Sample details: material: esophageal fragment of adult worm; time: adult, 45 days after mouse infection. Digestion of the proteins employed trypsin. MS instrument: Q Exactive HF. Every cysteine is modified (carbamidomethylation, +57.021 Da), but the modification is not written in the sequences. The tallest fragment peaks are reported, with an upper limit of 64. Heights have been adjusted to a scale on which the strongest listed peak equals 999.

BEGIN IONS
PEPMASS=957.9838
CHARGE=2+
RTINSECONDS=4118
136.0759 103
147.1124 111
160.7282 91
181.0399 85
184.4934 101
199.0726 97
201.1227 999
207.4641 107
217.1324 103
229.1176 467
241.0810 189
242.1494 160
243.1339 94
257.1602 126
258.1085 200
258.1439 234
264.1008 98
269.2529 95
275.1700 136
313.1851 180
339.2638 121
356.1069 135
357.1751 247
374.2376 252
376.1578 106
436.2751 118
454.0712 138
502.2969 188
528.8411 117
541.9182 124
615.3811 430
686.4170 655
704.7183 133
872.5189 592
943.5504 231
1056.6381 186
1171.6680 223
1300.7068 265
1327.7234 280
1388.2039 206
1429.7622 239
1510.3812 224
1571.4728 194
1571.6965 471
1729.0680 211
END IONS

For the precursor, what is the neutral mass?
A neutral mass of 1913.953 Da follows from (m/z − 1.00728) × 2.

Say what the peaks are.
- y1, 147.1124
- a2, 201.1227
- b2, 229.1176
- internal-IQ, 242.1494
- y2-18, 257.1602
- internal-QE, 258.1085
- y2-17, 258.1439
- y2, 275.1700
- internal-ALQ, 313.1851
- b3, 357.1751
- y3, 374.2376
- y4, 502.2969
- y5, 615.3811
- y6, 686.4170
- y8, 872.5189
- y9, 943.5504
- y10, 1056.6381
- y11, 1171.6680
- y12, 1300.7068

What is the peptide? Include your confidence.
DIQEEEDLASVALQVQK (prob. 99%)

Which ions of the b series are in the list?
b2 and b3.

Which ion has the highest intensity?
At m/z 201.1227 the ion is a2, which denotes the first 2 residues (DI), charge 1+, minus CO.

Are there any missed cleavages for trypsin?
No missed cleavages.